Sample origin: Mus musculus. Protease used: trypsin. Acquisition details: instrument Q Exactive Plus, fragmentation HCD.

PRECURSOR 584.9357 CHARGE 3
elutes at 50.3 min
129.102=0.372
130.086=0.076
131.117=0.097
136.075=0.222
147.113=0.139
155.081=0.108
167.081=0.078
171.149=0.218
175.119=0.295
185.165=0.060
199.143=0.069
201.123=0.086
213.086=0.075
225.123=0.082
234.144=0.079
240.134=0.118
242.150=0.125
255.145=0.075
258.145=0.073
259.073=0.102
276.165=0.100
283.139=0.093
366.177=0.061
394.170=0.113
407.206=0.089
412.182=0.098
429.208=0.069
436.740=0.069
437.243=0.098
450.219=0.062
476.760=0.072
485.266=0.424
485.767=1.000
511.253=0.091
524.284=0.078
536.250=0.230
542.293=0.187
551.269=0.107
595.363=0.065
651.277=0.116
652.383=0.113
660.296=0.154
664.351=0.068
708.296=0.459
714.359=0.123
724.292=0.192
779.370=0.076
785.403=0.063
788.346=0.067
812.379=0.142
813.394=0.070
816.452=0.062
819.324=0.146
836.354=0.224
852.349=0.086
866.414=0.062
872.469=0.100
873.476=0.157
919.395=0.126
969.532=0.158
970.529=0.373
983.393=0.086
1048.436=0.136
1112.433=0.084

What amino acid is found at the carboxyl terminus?
It is arginine (R).

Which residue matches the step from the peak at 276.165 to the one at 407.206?
Gap of 131.041 observed, consistent with residue mass 131.040 for methionine (M).

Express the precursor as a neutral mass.
Take the m/z, subtract 1.00728, multiply what remains by 3, and you get 1751.785 Da.

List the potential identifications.
IQGGSVVEM[+15.9949]QGDEMTR
Estimated probability: 99%

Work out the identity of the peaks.
708.296 y6; 175.119 y1; 536.250 y4; 836.354 y7; 542.293 b6; 819.324 y7-NH3; 1048.436 y9-CH4SO; 919.395 y8-CH4SO; 242.150 b2; 651.277 y5; 276.165 y2; 407.206 y3; 983.393 y8; 1112.433 y9; 225.123 b2-NH3; 524.284 b6-H2O